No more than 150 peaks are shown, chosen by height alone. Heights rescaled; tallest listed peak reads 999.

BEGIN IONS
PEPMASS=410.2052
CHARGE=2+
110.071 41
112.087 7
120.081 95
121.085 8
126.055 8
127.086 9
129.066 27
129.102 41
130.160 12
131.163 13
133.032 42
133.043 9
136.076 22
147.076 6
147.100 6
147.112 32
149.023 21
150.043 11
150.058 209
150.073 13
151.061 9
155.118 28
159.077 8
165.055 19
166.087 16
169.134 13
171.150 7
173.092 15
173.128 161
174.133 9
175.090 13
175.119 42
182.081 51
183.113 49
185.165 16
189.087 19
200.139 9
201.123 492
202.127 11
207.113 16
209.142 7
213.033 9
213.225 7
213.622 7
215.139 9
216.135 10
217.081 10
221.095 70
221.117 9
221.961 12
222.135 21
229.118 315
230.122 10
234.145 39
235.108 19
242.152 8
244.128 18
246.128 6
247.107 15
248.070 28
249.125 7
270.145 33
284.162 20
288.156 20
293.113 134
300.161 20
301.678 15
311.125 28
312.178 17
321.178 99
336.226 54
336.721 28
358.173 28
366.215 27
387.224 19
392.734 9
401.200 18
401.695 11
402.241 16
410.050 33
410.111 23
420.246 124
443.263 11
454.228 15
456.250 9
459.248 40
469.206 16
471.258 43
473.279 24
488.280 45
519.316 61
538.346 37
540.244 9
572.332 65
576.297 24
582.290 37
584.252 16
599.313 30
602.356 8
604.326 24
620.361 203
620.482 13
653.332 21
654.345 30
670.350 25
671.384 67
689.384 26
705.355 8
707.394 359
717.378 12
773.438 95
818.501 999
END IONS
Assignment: KDNIQAM 45%; else something unlisted 55%
Observed mass: 818.396 Da
Identified fragments: 150.058 y1; 151.061 y1 isotope; 216.135 a2; 221.095 y2; 244.128 b2; 300.161 b5++; 358.173 b3; 401.200 parent-H2O++; 401.695 parent-NH3++; 443.263 a4; 454.228 b4-NH3; 471.258 b4; 582.290 b5-NH3; 599.313 b5; 653.332 b6-NH3; 670.350 b6

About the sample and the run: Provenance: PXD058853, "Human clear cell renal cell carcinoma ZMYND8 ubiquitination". Source species: Homo sapiens. The study asks how the ubiquitin ligase adaptor SPOP modifies ZMYND8 in clear cell renal cell carcinoma and drives mTOR inhibitor resistance. For this dataset, tagged ZMYND8 was co-expressed with ubiquitin and SPOP in 293T cells and immunopurified (anti-HA or anti-Flag) to map ubiquitination sites. The sample: strain: HEK293T; material: cell lysate immunoprecipitate; genotype: overexpression of tagged ZMYND8, ubiquitin and SPOP. The proteins underwent trypsin digestion. Instrument: LTQ Orbitrap Elite. Fragments with a clear isotope pattern were recalculated as singly charged ions.